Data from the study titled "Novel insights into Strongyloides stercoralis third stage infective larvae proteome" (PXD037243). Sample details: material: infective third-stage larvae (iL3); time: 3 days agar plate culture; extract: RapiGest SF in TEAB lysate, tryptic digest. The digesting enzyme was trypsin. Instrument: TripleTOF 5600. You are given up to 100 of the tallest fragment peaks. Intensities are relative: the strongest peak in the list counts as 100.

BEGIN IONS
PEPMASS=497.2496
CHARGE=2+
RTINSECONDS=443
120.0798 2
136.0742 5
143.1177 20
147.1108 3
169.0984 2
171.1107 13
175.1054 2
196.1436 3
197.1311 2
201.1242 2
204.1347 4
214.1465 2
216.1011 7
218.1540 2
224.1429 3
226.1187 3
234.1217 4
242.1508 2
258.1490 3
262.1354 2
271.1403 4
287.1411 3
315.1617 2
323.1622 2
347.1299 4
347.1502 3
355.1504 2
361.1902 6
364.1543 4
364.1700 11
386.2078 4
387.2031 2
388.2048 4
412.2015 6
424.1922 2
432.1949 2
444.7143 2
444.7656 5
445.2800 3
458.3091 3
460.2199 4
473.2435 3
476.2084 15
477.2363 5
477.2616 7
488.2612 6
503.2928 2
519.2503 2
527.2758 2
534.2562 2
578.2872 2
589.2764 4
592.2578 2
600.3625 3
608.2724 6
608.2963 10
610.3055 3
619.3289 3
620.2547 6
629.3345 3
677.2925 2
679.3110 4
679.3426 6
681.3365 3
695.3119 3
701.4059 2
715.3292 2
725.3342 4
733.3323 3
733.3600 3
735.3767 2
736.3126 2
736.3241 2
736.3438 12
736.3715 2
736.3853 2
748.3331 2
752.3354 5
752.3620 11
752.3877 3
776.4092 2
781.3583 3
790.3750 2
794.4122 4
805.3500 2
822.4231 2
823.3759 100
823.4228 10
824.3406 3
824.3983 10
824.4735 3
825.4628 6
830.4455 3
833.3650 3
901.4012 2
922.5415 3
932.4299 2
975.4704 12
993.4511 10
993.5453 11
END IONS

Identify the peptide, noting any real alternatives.
AVSGAMLC[+57.0215]GK [98%]

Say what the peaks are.
147.1108 y1
204.1347 y2
364.1700 y3
608.2963 y5
736.3438 y7
823.3759 y8
412.2015 y8(2+)
171.1107 b2
258.1490 b3
315.1617 b4
386.2078 b5
460.2199 y4-NH3
143.1177 a2

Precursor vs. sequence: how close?
Compared with the calculated m/z (497.2464), the error amounts to +6.4 ppm.

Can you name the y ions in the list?
y1, y2, y3, y5, y7 and y8.

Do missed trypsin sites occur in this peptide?
None.

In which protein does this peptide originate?
Metalloendopeptidase (A0AAF5DCX8), residues 2041 to 2050; number of other genes with the same peptide: 3.